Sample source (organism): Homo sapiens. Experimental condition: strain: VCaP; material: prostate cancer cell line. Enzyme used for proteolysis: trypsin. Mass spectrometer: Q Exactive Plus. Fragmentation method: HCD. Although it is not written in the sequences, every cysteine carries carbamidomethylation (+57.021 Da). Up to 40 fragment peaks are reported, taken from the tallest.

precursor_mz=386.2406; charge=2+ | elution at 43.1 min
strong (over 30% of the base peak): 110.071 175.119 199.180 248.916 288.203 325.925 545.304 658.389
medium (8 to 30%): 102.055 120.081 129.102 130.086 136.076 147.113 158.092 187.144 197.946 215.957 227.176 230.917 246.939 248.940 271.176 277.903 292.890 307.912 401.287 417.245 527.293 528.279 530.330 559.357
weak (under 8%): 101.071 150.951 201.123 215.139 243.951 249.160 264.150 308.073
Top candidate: IIDAALR (confidence 55%)
Observed mass: 770.467 Da
Ions assigned: y5+ = 545.304; a2+ = 199.180; y2+ = 288.203; y1+ = 175.119; y6+ = 658.389; y5-NH3+ = 528.279; y5-H2O+ = 527.293; y2-NH3+ = 271.176; b2+ = 227.176; y1-NH3+ = 158.092; y5-H2O++ = 264.150